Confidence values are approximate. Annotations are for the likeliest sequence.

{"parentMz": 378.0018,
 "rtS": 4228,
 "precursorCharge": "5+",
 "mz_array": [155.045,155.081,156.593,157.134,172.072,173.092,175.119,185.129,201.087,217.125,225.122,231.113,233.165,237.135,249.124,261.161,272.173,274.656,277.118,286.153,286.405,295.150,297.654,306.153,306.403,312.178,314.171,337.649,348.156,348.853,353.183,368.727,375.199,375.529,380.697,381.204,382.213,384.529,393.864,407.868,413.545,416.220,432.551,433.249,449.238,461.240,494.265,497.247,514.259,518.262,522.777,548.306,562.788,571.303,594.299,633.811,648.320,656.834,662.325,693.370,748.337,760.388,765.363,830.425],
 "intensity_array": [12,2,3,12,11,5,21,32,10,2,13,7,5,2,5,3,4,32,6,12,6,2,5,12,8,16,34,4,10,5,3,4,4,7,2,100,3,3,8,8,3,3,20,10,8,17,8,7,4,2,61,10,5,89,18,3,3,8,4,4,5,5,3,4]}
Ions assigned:
* 175.119 = y1
* 312.178 = y2
* 156.593 = y2 2+
* 449.238 = y3
* 225.122 = y3 2+
* 548.306 = y4
* 274.656 = y4 2+
* 760.388 = y6
* 380.697 = y6 2+
* 494.265 = y8 2+
* 522.777 = y9 2+
* 348.853 = y9 3+
* 571.303 = y10 2+
* 381.204 = y10 3+
* 656.834 = y12 2+
* 185.129 = b2
* 314.171 = b3
* 461.240 = b4
* 295.150 = y2-NH3
* 514.259 = y9-NH3 2+
* 562.788 = y10-NH3 2+
* 648.320 = y12-NH3 2+
* 157.134 = a2
* 155.081 = PG internal
* 172.072 = GN internal
* 173.092 = AE-CO internal
* 201.087 = AE internal
* 233.165 = FL-CO internal
* 237.135 = VH internal
* 249.124 = EF-CO internal
* 261.161 = FL internal
* 277.118 = EF internal
* 348.156 = AEF internal
* 594.299 = PGARPD internal
Shortlist:
1) IAEFLGNPGARPDVHHR - 0.99
Elemental formula: C83H128N28O23
Precursor mass error: +1.0 ppm
Intensity explained: 76%
Cleavages seen: 12 of 16
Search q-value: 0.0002
Source protein: Low-affinity Fe(2+) transport protein (FET4, P40988)
Protein positions: 4-20
Taxon: Saccharomyces cerevisiae
Measured neutral mass: 1884.973 Da
Stretches of unproven order: I1-A2, G6-N7, A10-R11, P12-D13

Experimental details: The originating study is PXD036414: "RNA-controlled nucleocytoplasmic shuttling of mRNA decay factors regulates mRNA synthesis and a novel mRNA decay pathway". The biological source of the sample is Saccharomyces cerevisiae. Recorded for this sample: treatment: anti-FLAG pull-down (bait Xrn1-FLAG); extract: SDS-PAGE in-gel tryptic digest. Enzyme used for proteolysis: trypsin. Instrument = Q Exactive; fragmentation = HCD.